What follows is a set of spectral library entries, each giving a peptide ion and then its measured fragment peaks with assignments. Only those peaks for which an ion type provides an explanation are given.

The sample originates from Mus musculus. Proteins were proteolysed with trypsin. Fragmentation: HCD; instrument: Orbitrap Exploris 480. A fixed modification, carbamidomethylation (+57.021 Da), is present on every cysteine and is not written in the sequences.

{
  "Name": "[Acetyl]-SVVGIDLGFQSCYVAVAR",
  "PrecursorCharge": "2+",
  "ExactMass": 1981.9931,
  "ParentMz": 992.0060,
  "peaks": [[120.080,36,"immonium F"],[136.076,27,"immonium Y"],[158.092,7,"y1-NH3"],[175.119,28,"y1"],[201.124,12,"a2"],[211.108,39,"b2-H2O"],[229.118,37,"b2"],[242.148,9,"int. AVA"],[246.156,24,"y2"],[286.140,9,"int. GID"],[300.194,8,"a3"],[328.186,46,"b3"],[385.208,100,"b4"],[416.262,23,"y4"],[498.294,20,"b5"],[613.324,7,"b6"],[783.432,7,"b8"],[838.413,7,"y7"],[925.445,28,"y8"],[1053.503,28,"y9"],[1200.589,20,"y10"],[1257.606,60,"y11"],[1370.700,15,"y12"],[1485.706,27,"y13"],[1486.715,28,"y13 M+1"],[1655.826,11,"y15"]]
}
Match confidence: 99%

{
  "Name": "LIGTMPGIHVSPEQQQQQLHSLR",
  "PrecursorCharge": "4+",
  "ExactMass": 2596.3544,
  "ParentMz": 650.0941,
  "peaks": [[110.071,46,"immonium H"],[158.092,19,"y1-NH3"],[175.119,74,"y1"],[199.180,100,"a2"],[227.176,19,"b2"],[375.233,24,"y3"],[405.226,17,"int. PGIH"],[512.297,30,"y4"],[591.328,14,"int. PGIHVS"],[625.380,23,"y5"],[633.345,44,"y10^2"],[746.373,13,"y12^2"],[753.447,22,"y6"],[881.491,27,"y7"],[907.970,14,"y15^2"],[1009.547,19,"y8"],[1041.554,19,"y18^2"]]
}
Match confidence: 99%